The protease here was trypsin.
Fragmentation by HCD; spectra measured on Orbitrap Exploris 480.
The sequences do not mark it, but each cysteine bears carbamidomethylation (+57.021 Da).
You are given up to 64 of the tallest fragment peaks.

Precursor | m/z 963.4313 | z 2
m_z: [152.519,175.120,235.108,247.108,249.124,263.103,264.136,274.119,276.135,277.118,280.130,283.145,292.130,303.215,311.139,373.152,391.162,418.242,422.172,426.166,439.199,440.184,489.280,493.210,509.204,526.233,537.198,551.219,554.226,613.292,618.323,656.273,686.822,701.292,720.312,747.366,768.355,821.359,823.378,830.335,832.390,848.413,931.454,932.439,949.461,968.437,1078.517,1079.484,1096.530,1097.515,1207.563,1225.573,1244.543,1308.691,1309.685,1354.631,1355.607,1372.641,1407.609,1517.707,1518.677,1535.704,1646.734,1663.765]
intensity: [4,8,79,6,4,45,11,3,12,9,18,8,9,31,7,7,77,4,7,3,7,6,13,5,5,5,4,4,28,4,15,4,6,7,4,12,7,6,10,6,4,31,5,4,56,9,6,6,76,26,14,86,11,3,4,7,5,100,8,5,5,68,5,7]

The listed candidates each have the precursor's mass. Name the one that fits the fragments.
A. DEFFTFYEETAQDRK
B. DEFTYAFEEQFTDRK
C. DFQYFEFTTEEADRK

The answer is C, DFQYFEFTTEEADRK. Matching the b and y ions to the spectrum gives 2 for A, 2 for B and 21 for C.

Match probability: 99%
Labelled peaks: 303.22 = y2, 418.24 = y3, 489.28 = y4, 618.32 = y5, 747.37 = y6, 848.41 = y7, 949.46 = y8, 1096.53 = y9, 1225.57 = y10, 613.29 = y10(2+), 1372.64 = y11, 686.82 = y11(2+), 1535.70 = y12, 768.36 = y12(2+), 1663.77 = y13, 832.39 = y13(2+), 263.10 = b2, 391.16 = b3, 554.23 = b4, 701.29 = b5, 830.34 = b6, 931.45 = y8-H2O, 932.44 = y8-NH3, 1078.52 = y9-H2O, 1207.56 = y10-H2O, 1354.63 = y11-H2O, 1355.61 = y11-NH3, 1517.71 = y12-H2O, 1518.68 = y12-NH3, 1646.73 = y13-NH3, 823.38 = y13-H2O(2+), 373.15 = b3-H2O, 537.20 = b4-NH3, 235.11 = a2, 526.23 = a4, 249.12 = internal FT, 264.14 = internal QY-CO, 276.14 = internal FQ, 277.12 = internal FE, 283.15 = internal YF-CO, 292.13 = internal QY, 311.14 = internal YF, 422.17 = internal YFE-H2O, 439.20 = internal FQY, 440.18 = internal YFE